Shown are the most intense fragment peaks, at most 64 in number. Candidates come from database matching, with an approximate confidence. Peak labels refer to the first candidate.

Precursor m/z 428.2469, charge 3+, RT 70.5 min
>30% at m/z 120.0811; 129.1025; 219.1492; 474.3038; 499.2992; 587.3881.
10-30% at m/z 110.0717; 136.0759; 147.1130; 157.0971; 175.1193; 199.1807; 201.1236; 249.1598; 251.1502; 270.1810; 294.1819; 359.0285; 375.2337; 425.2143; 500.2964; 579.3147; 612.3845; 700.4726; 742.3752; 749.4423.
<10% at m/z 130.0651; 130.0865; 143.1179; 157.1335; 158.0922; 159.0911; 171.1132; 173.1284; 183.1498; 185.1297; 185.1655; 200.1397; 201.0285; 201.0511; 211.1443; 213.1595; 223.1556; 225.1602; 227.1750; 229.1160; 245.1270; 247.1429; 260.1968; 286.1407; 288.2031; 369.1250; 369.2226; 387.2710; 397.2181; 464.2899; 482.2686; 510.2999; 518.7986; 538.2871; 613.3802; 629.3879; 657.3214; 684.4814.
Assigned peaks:
y1 +R	175.1193
y4 +PIN	499.2992
y5 +I	612.3845
y6 +H	749.4423
y9²⁺ +SSI	518.7986
b2 +FV	247.1429
y1-NH3	158.0922
y4-NH3	482.2686
a2	219.1492
internal SSIH	425.2143
immonium H	110.0717
immonium F	120.0811
Ranked matches:
#1 FVSSIHIPINR, probability 98%
Mods: none
Chemical formula: C59H95N17O15
Calculated mass: 1281.7194 Da
Error: -0.4 ppm
Backbone bonds with an ion: 5 of 10
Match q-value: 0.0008
Protein: BAG domain-containing protein (GEV33_005433, A0A8J6LCN5)
Observed mass: 1281.719 Da
Order not shown by the fragments: F1-V2, S3-I5, P8-N10

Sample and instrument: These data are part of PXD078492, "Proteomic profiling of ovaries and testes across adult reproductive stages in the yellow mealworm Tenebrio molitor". The sample analysed here came from Tenebrio molitor. Experimental condition: material: ovary; time: 1 days post-eclosion. The digestion used trypsin. Instrument: Q Exactive HF, HCD.